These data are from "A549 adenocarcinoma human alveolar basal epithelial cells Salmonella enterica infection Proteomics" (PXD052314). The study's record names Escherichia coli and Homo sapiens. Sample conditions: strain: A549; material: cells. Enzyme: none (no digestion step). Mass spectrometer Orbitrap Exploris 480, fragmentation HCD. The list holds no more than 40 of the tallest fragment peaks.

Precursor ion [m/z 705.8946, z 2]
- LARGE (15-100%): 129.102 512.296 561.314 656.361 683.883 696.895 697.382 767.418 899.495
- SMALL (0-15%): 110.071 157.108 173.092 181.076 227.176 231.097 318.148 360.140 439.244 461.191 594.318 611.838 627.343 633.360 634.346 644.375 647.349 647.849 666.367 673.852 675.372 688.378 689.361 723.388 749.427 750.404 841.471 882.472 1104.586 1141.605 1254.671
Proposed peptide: RLNQPGTPTRTAV
Estimated confidence: secure
Modifications: none | Formula: C59H103N21O19 | Mass error: +0.5 ppm | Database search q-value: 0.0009 | Protein match: Dual specificity mitogen-activated protein kinase kinase 2 (MAP2K2, P36507) | Residues: 388-400 | Protein's organism: Homo sapiens | Observed mass: 1409.775 Da
Labelled peaks:
- y6, 644.375
- y9, 899.495
- y11, 1141.605
- y12, 1254.671
- b4, 512.296
- b6, 666.367
- b7, 767.418
- b10(2+), 561.314
- b11(2+), 611.838
- b12(2+), 647.349
- y6-NH3, 627.343
- y9-NH3, 882.472
- b10-NH3, 1104.586
- parent-H2O(2+), 696.895
- parent-NH3(2+), 697.382
- int TA, 173.092
- b12(2+)+i, 647.849